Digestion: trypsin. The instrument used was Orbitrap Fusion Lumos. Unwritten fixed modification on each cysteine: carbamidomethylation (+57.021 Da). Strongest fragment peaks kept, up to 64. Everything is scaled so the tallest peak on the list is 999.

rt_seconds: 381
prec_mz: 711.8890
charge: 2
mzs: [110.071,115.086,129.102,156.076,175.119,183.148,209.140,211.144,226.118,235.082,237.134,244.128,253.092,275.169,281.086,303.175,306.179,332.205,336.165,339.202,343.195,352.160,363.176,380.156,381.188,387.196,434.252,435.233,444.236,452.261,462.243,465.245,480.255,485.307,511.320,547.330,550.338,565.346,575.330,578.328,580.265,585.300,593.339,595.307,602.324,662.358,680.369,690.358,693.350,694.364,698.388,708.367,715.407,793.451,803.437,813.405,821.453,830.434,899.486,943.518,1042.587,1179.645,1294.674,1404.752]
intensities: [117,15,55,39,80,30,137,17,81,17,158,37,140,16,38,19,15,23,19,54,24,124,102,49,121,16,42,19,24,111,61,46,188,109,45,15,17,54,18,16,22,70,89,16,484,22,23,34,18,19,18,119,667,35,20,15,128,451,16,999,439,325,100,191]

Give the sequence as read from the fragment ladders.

The precursor ion (m/z 711.8890, charge 2+) has a neutral mass of 1421.763 Da.

Reading from the C-terminal end, the y series starts at water plus a proton (19.018):
y1 175.119: +156.101 = R
y2 303.175: +128.056 = Q
y(n) 602.324: +299.149 = a gap that fits L/I + W (order open)
y(n) 715.407: +113.083 = L/I
y(n) 830.434: +115.027 = D
y(n) 943.518: +113.084 = L/I
y(n) 1042.587: +99.069 = V
y(n) 1179.645: +137.058 = H
y(n) 1294.674: +115.029 = D
Gap between the last y ion and the whole peptide (MH+): 128.10 = K

b ions in order from the N-terminus, measured from a proton (1.007):
b2 244.128: +243.121 = a gap that fits D + K, or G + W, or R + S (order open)
b3 381.188: +137.060 = H
b4 480.255: +99.067 = V
b5 593.339: +113.084 = L/I
b6 708.367: +115.028 = D
b7 821.453: +113.086 = L/I

Putting the steps together: KDHVLDL[299.149 Da]QR. This is not a full sequence. L stands for leucine or isoleucine, which have the same mass.

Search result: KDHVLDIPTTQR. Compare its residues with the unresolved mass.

The gap of 299.149 is PTT, calculated 299.148.
The peptide's calculated mass is 1421.763 Da.

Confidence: high
What each peak is:
- 943.518: y8
- 715.407: y6
- 602.324: y5
- 830.434: y7
- 1042.587: y9
- 1179.645: y10
- 480.255: b4
- 237.134: int. HV
- 253.092: int. DH
- 209.140: int. HV-CO
- 821.453: b7
- 352.160: int. DHV
- 381.188: b3
- 708.367: b6
- 110.071: imm(H)
- 452.261: a4
- 363.176: b3-H2O
- 1294.674: y11
- 593.339: b5
- 226.118: b2-H2O
- 175.119: y1
- 585.300: y5-NH3
- 462.243: b4-H2O
- 565.346: a5
- 465.245: int. DHVL
- 244.128: b2
- 793.451: a7
- 690.358: b6-H2O
- 183.148: int. IP-CO
- 680.369: a6
- 803.437: b7-H2O
- 303.175: y2
- 575.330: b5-H2O
- 698.388: y6-NH3
- 211.144: int. IP
- 387.196: y3-NH3
- 813.405: y7-NH3